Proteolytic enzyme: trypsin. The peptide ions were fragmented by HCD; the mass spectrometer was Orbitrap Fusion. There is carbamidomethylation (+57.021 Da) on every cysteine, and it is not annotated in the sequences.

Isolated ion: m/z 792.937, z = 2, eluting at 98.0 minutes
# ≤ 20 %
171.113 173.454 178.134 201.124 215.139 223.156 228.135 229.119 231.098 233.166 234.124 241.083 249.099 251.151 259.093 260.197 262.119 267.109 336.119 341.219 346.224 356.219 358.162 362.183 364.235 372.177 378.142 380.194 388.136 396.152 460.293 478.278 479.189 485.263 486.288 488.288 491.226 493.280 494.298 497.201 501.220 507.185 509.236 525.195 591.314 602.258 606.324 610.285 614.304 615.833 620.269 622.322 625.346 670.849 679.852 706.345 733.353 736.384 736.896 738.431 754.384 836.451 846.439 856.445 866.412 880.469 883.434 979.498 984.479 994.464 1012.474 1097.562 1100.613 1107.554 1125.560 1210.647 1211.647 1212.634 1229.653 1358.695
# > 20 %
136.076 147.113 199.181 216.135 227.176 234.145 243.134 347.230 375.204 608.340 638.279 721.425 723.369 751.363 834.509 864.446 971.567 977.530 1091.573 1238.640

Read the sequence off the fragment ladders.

In neutral form, the 2+ precursor at m/z 792.937 has a mass of 1583.859 Da.

y series, read from the C-terminus, beginning at water plus a proton (19.018):
y1 147.113: +128.095 = K
y2 234.145: +87.032 = S
y3 347.230: +113.085 = L/I
y4 494.298: +147.068 = F
y5 608.340: +114.042 = N
y6 721.425: +113.085 = L/I
y7 834.509: +113.084 = L/I
y8 971.567: +137.058 = H
y9 1100.613: +129.046 = E
y10 1229.653: +129.040 = E
y11 1358.695: +129.042 = E
Beyond the last y ion, up to the whole peptide (MH+): 226.17 = tentatively L/I + L/I

b ions: N-terminus first, starting mass one proton (1.007):
b2 227.176: +226.169 = tentatively L/I + L/I
b3 356.219: +129.043 = E
b4 485.263: +129.044 = E
b5 614.304: +129.041 = E
b6 751.363: +137.059 = H
b7 864.446: +113.083 = L/I
b8 977.530: +113.084 = L/I
b9 1091.573: +114.043 = N
b10 1238.640: +147.067 = F
Interval from the last b ion to the full peptide (MH+ less H2O): 328.22 = an open gap

From these steps alone: {226.169}EEEHLLNFLSK. Any L could be I.

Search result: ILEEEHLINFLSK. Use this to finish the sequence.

Gap 226.169 -> IL (226.168)
Peptide mass: 1583.856 Da (calculated).

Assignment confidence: confident
Annotation: {"y1": 147.11, "a2": 199.18, "internal LS": 201.12, "internal LE-CO": 215.14, "y2-H2O": 216.14, "internal HL-CO": 223.16, "b2": 227.18, "internal IN": 228.14, "internal EE-CO": 231.10, "internal NF-CO": 234.12, "y2": 234.15, "internal EE-H2O": 241.08, "internal LE": 243.13, "internal EH-H2O": 249.10, "internal HL": 251.15, "internal EE": 259.09, "internal NF": 262.12, "internal EH": 267.11, "internal LIN": 341.22, "y3": 347.23, "b3": 356.22, "internal EHL-H2O": 362.18, "internal HLI": 364.24, "internal LEE": 372.18, "internal INF": 375.20, "internal EEH-H2O": 378.14, "internal EHL": 380.19, "internal EEE": 388.14, "internal EEH": 396.15, "internal HLIN": 478.28, "b4": 485.26, "y8^2": 486.29, "internal LINF": 488.29, "internal EHLI": 493.28, "y4": 494.30, "internal LEEE": 501.22, "internal EEHL": 509.24, "internal EEEH": 525.20, "y5-NH3": 591.31, "y10-H2O^2": 606.32, "y5": 608.34, "b5": 614.30, "y11-H2O^2": 670.85, "y11^2": 679.85, "y6": 721.43, "a6": 723.37, "b6-H2O": 733.35, "b6": 751.36, "y7": 834.51, "a7": 836.45, "b7-H2O": 846.44, "b7": 864.45, "y8": 971.57, "b8": 977.53, "b9": 1091.57, "y9": 1100.61, "a10": 1210.65, "y10-H2O": 1211.65, "y10-NH3": 1212.63, "y10": 1229.65, "b10": 1238.64, "y11": 1358.70}